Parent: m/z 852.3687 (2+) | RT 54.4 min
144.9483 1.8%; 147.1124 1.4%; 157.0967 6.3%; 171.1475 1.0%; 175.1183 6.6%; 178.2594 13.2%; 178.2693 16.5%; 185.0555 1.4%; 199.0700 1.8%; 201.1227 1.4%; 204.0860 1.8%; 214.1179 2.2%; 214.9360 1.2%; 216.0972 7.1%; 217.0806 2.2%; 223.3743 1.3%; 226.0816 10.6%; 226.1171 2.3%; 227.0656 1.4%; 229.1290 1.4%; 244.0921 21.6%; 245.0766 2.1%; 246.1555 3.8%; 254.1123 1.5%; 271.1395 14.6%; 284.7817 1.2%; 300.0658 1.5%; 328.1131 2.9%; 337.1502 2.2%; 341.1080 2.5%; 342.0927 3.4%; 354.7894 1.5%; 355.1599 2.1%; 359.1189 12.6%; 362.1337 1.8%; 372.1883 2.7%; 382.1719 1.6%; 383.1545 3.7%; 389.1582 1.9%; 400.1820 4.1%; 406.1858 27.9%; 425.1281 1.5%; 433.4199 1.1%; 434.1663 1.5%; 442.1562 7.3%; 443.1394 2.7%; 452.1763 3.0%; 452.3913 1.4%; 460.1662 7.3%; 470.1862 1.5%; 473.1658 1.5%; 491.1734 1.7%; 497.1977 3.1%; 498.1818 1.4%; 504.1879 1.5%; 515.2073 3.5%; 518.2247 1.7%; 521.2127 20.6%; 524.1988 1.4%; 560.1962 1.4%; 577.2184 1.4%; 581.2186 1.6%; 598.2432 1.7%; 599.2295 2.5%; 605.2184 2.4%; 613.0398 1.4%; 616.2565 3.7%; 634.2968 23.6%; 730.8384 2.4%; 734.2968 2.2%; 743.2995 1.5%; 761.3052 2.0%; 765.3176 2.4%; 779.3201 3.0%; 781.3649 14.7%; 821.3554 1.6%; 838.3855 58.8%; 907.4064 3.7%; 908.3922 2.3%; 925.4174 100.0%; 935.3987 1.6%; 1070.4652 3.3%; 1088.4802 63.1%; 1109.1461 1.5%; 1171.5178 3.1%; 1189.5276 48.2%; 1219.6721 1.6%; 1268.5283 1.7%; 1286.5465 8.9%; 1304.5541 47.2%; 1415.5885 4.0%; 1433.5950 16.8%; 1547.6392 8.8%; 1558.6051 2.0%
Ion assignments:
175.1183 y1
246.1555 y2
406.1858 y3
521.2127 y4
634.2968 y5
781.3649 y6
838.3855 y7
925.4174 y8
1088.4802 y9
1189.5276 y10
1304.5541 y11
1433.5950 y12
1547.6392 y13
157.0967 b2
271.1395 b3
400.1820 b4
515.2073 b5
616.2565 b6
779.3201 b7
229.1290 y2-NH3
389.1582 y3-NH3
504.1879 y4-NH3
821.3554 y7-NH3
907.4064 y8-H2O
908.3922 y8-NH3
1070.4652 y9-H2O
1171.5178 y10-H2O
1286.5465 y11-H2O
1415.5885 y12-H2O
765.3176 y13-H2O++
254.1123 b3-NH3
382.1719 b4-H2O
383.1545 b4-NH3
497.1977 b5-H2O
498.1818 b5-NH3
598.2432 b6-H2O
599.2295 b6-NH3
761.3052 b7-H2O
372.1883 a4
199.0700 DT-H2O internal
214.1179 VN internal
216.0972 NE-CO internal
217.0806 DT internal
226.0816 NE-H2O internal
227.0656 ED-H2O internal
244.0921 NE internal
245.0766 ED internal
341.1080 NED-H2O internal
359.1189 NED internal
460.1662 NEDT internal
Possible identities:
- GVNEDTYSGFLDC[+57.0215]AR, almost certain, 99%
Backbone bonds with an ion: 13 of 14
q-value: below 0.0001
Source protein: Mitochondrial glutamate carrier 1 (SLC25A22, A0A096MQF1)
Location: 259-273
Measured neutral mass: 1702.723 Da

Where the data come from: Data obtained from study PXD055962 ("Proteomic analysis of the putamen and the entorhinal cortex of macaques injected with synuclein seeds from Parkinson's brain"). Recorded for this sample: organism: Papio (baboon). The protease used was trypsin. Run on Orbitrap Fusion Lumos, fragmented with HCD.